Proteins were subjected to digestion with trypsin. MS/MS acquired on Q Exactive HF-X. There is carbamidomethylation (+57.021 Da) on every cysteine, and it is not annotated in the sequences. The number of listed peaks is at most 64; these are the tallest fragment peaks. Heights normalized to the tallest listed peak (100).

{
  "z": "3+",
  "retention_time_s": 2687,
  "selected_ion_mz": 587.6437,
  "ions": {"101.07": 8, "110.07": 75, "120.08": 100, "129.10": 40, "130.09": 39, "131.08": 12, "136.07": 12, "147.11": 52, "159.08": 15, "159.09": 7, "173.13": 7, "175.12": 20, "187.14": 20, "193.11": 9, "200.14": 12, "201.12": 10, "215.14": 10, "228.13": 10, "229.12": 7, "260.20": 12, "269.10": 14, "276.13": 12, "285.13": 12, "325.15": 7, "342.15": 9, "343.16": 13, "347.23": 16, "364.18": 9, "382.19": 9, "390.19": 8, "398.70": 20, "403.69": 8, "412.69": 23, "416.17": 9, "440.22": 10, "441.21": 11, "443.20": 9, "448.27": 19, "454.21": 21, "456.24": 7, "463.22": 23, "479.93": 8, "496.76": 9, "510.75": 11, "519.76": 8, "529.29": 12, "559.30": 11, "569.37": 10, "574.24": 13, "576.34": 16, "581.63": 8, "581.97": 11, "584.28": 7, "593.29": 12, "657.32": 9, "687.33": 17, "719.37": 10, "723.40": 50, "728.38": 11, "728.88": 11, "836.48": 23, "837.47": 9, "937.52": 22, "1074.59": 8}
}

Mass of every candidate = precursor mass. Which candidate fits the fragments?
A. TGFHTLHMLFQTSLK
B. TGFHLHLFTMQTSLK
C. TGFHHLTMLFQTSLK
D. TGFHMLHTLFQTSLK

TGFHMLHTLFQTSLK (D). Matched b and y ion counts: 14 for A, 10 for B, 14 for C and 19 for D.

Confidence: 0.99
Annotated peaks: 147.11 [y1], 260.20 [y2], 347.23 [y3], 448.27 [y4], 576.34 [y5], 723.40 [y6], 836.48 [y7], 937.52 [y8], 1074.59 [y9], 728.38 [y12++], 159.08 [b2], 443.20 [b4], 574.24 [b5], 687.33 [b6], 412.69 [b7++], 463.22 [b8++], 519.76 [b9++], 593.29 [b10++], 657.32 [b11++], 129.10 [y1-H2O], 130.09 [y1-NH3], 529.29 [y9-NH3++], 403.69 [b7-H2O++], 454.21 [b8-H2O++], 510.75 [b9-H2O++], 584.28 [b10-H2O++], 131.08 [a2], 581.63 [precursor-H2O+++], 581.97 [precursor-NH3+++], 173.13 [int SL-CO], 187.14 [int TL-CO], 201.12 [int SL], 215.14 [int TL], 269.10 [int HM], 276.13 [int FQ], 285.13 [int FH], 342.15 [int GFH], 382.19 [int HML], 416.17 [int FHM], 101.07 [imm(Q)], 110.07 [imm(H)], 120.08 [imm(F)], 728.88 [y12++ 13C]